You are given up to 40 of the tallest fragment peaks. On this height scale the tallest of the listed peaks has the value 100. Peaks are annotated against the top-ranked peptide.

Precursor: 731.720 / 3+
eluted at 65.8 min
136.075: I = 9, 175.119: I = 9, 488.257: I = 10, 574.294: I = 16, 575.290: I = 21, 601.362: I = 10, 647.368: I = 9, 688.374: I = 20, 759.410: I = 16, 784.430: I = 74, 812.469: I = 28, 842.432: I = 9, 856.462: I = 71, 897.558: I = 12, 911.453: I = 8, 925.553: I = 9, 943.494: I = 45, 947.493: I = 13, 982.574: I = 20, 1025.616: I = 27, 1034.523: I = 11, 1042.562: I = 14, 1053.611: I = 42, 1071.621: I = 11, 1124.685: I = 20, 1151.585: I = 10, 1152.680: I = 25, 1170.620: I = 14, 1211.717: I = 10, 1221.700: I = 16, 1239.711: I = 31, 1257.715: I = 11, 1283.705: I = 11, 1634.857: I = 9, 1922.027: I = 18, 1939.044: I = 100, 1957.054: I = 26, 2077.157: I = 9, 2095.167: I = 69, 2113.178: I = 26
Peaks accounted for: y1 at 175.119, y5 at 488.257, y6 at 575.290, y7 at 688.374, y8 at 759.410, y9 at 856.462, y10 at 943.494, y11 at 1042.562, y13 at 1170.620, y14 at 1283.705, b9 at 1151.585, y19-H3PO4 at 1634.857, b6-H3PO4 at 812.469, b7-H3PO4 at 925.553, b8-H3PO4 at 982.574, b9-H3PO4 at 1053.611, b10-H3PO4 at 1152.680, b11-H3PO4 at 1239.711
Candidate: [+304.2071]-RPAGGS[+79.9663]LGAVSPALSGGQAR, secure, 99%
Formula: C83[13C]7H155N28[15N]2O31P | Share of listed intensity explained: 44% | Order not shown by the fragments: R1-S6, G8-A9, G16-A19

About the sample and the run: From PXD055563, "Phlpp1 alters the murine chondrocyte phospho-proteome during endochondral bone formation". Taxon: Mus musculus. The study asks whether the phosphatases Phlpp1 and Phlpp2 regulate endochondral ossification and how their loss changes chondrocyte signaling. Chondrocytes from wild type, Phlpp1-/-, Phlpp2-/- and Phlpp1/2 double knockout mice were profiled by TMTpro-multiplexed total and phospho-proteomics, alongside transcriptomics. Sample details: material: chondrocytes; extract: phosphopeptide enriched (Fe-NTA); fraction: 10. Proteolytic enzyme: trypsin. The spectra were recorded on Orbitrap Fusion Lumos.